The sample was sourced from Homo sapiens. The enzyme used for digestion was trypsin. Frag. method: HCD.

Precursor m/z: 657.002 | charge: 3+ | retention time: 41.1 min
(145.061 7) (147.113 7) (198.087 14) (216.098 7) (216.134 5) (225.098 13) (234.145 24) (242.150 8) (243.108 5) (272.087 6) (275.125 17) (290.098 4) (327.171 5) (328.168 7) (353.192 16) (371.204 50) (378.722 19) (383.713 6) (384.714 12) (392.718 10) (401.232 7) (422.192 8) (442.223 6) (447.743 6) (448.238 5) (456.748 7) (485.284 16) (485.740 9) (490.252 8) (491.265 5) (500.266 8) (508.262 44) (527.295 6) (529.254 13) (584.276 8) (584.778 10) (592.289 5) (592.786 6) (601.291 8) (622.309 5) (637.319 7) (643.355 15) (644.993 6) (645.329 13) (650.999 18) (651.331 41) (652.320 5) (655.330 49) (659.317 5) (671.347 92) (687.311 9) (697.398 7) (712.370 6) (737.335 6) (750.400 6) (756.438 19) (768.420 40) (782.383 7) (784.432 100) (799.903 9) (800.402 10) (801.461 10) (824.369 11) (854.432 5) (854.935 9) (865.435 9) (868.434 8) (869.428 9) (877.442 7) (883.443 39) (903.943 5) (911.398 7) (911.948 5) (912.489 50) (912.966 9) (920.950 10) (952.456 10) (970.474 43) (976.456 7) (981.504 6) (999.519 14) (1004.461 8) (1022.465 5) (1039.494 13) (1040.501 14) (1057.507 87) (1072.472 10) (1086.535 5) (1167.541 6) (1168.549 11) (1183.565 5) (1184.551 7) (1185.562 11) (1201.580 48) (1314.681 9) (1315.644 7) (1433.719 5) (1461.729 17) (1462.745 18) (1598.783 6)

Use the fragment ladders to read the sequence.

The precursor is at m/z 657.002, its charge is 3+, and its neutral mass is 1967.984 Da.

The y series is read from the C-terminus and starts from water plus a proton (19.018):
y1 147.113: +128.095 = K
y2 234.145: +87.032 = S
y3 371.204: +137.059 = H
y4 508.262: +137.058 = H
y5 655.330: +147.068 = F
y6 768.420: +113.090 = L/I
y7 883.443: +115.023 = D
y8 970.474: +87.031 = S
y9 1057.507: +87.033 = S
y10 1185.562: +128.055 = Q
Spacing between the final y ion and MH+: 783.43 = unidentified residues

Series: b; read from: N-terminus; start: a proton (1.007):
b2 145.061: +144.054 = tentatively G + S, order unknown
b3 216.098: +71.037 = A
b5 485.284: +269.186 = tentatively L/I + R, order unknown
b? 671.347: +186.063 = tentatively W, or A + D, or E + G, order unknown
b? 784.432: +113.085 = L/I
b? 912.489: +128.057 = Q
b? 999.519: +87.030 = S
b? 1201.580: +202.061 = tentatively A + M, or D + S, order unknown
b? 1461.729: +260.149 = tentatively F + L/I, order unknown
b? 1598.783: +137.054 = H
Last b -> MH+ - H2O (whole peptide): 352.20 = unidentified residues

Reading, N- to C-terminus: {144.054}A{269.186}{186.063}LQSSDLFHHSK (unresolved stretches are given as masses). Each L may be isoleucine.

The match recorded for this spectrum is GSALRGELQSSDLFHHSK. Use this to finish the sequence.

Gap 144.054 -> GS (144.053)
Gap 269.186 -> LR (269.185)
Gap 186.063 -> GE (186.064)
The peptide's calculated mass is 1967.981 Da.

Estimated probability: 99%
Interpreted peaks:
147.113 y1
234.145 y2
371.204 y3
508.262 y4
655.330 y5
328.168 y5²⁺
768.420 y6
384.714 y6²⁺
883.443 y7
442.223 y7²⁺
970.474 y8
485.740 y8²⁺
1057.507 y9
529.254 y9²⁺
1185.562 y10
877.442 y15²⁺
912.966 y16²⁺
145.061 b2
216.098 b3
485.284 b5
671.347 b7
784.432 b8
392.718 b8²⁺
912.489 b9
456.748 b9²⁺
999.519 b10
500.266 b10²⁺
1201.580 b12
601.291 b12²⁺
1461.729 b14
1598.783 b15
799.903 b15²⁺
868.434 b16²⁺
911.948 b17²⁺
216.134 y2-H2O
353.192 y3-H2O
490.252 y4-H2O
637.319 y5-H2O
750.400 y6-H2O
865.435 y7-H2O
952.456 y8-H2O
1039.494 y9-H2O
1167.541 y10-H2O
1168.549 y10-NH3
584.276 y10-H2O²⁺
584.778 y10-NH3²⁺
198.087 b3-H2O
327.171 b7-H2O²⁺
383.713 b8-H2O²⁺
447.743 b9-H2O²⁺
448.238 b9-NH3²⁺
981.504 b10-H2O
491.265 b10-H2O²⁺
1183.565 b12-H2O
1184.551 b12-NH3
592.289 b12-H2O²⁺
592.786 b12-NH3²⁺
643.355 a7
756.438 a8
650.999 parent-H2O³⁺
651.331 parent-NH3³⁺
225.098 internal-HS
242.150 internal-LQ
272.087 internal-SSD-H2O
275.125 internal-HH
290.098 internal-SSD
422.192 internal-FHH
800.402 b15²⁺+i
1040.501 y9-H2O+i
1462.745 b14+i